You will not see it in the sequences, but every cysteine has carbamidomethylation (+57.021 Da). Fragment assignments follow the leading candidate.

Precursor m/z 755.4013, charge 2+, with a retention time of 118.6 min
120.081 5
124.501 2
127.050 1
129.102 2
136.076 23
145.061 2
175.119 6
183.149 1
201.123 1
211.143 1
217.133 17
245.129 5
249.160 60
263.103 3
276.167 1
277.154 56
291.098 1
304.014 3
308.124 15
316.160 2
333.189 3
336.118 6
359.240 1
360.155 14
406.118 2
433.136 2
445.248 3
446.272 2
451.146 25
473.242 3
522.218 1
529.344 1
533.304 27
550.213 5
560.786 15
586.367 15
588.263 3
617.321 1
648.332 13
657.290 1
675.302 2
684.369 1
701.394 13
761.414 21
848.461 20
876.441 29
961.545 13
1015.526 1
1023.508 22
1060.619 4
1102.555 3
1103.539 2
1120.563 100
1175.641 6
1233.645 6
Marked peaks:
| m/z | ion |
|---|---|
| 175.119 | y1 |
| 276.167 | y2 |
| 333.189 | y3 |
| 446.272 | y4 |
| 533.304 | y5 |
| 648.332 | y6 |
| 761.414 | y7 |
| 876.441 | y8 |
| 1023.508 | y9 |
| 1120.563 | y10 |
| 560.786 | y10++ |
| 1233.645 | y11 |
| 617.321 | y11++ |
| 277.154 | b2 |
| 316.160 | y3-NH3 |
| 1102.555 | y10-H2O |
| 1103.539 | y10-NH3 |
| 249.160 | a2 |
| 183.149 | internal IP-CO |
| 201.123 | internal SI |
| 211.143 | internal IP |
| 217.133 | internal PF-CO |
| 245.129 | internal PF |
| 263.103 | internal FD |
| 360.155 | internal PFD |
| 473.242 | internal IPFD |
| 588.263 | internal PFDID |
| 675.302 | internal PFDIDS |
| 120.081 | F immonium |
| 136.076 | Y immonium |
Candidate: YLIPFDIDSIGTR
Conf.: 99%
Formula: C70H108N16O21
Calculated mass: 1508.7875 Da
Matched intensity: 76%
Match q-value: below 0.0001
Protein: Multifunctional fusion protein (rpoB, A0ABN0B7Z4)
Residues: 239-251
Taxon: Helicobacter cinaedi
Residues whose order the peaks leave open: Y1-L2

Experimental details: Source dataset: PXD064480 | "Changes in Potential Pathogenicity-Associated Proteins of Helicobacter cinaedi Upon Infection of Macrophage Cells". The sample originates from Helicobacter cinaedi CCUG 18818 = ATCC BAA-847. Recorded for this sample: strain: ATCC BAA-847. The proteins had been digested by trypsin. Instrument: Q Exactive HF.